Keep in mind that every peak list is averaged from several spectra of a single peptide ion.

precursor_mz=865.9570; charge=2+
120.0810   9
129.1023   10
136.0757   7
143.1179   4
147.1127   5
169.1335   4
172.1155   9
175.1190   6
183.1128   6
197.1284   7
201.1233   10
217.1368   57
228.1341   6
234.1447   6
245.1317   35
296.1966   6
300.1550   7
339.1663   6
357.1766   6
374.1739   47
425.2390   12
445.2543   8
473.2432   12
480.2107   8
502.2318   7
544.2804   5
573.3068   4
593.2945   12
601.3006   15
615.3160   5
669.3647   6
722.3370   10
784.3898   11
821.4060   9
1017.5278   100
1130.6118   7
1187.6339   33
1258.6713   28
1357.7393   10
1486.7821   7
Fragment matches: 147.1127 -> y1 | 234.1447 -> y2 | 480.2107 -> y4 | 593.2945 -> y5 | 722.3370 -> y6 | 821.4060 -> y7 | 1017.5278 -> y9 | 1130.6118 -> y10 | 1187.6339 -> y11 | 1258.6713 -> y12 | 1357.7393 -> y13 | 1486.7821 -> y14 | 245.1317 -> b2 | 374.1739 -> b3 | 473.2432 -> b4 | 544.2804 -> b5 | 601.3006 -> b6 | 129.1023 -> y1-H2O | 217.1368 -> a2 | 445.2543 -> a4 | 573.3068 -> a6 | 169.1335 -> internal-PV-CO | 197.1284 -> internal-PV | 228.1341 -> internal-VAG | 296.1966 -> internal-PVV | 300.1550 -> internal-EVA | 357.1766 -> internal-EVAG | 425.2390 -> internal-PVVE | 669.3647 -> internal-PVVELM
Call: MIEVAGIPVVELMDSK - 99%
PTMs: none
Bond coverage: 12 of 15
Protein match: HTH-type transcriptional regulator GntR (gntR, P0ACP5)
Position in protein: 137-152
Organism: Escherichia coli

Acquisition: Species of origin: Escherichia coli. Fragmentation used: HCD.